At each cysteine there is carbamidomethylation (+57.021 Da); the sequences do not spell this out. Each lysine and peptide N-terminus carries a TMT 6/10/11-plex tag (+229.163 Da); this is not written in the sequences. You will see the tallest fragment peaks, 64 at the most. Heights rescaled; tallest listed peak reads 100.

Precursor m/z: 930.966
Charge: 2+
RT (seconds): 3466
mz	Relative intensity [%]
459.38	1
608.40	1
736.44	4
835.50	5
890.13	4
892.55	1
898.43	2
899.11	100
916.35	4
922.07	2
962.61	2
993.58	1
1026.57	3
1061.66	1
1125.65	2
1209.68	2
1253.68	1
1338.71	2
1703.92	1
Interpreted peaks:
b5: 835.50
b4: 736.44
y7: 1026.57
b10: 1338.71
y8: 1125.65
b9: 1209.68
b6: 892.55
b3: 608.40
b7: 993.58
y9: 1253.68
Best hit: ACFQVGTSEEM(+15.99)K
Posterior probability: 90%
PTMs: oxidation on M11 | Monoisotopic mass: 1859.9163 Da | Backbone bonds with an ion: 7 of 11 | Protein's organism: Homo sapiens | Residues the ladder does not order: A1-F3, S8-E9, M11-K12

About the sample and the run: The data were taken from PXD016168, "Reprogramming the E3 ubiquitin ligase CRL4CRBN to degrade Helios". The analysed material came from Homo sapiens. Sample details: run type: fraction series; strain: Jurkat; material: cells; health: T-cell acute lymphoblastic leukemia cell line; time: 4 hours; tmt channels: vehicle (DMSO) x3, ALV1 1 µM, ALV2 1 µM; fraction: 16. Peptides were produced with trypsin as the protease. Mass spectrometer Orbitrap Fusion Lumos, fragmentation CID. MS2 resolution: low (0.5 m/z tolerance).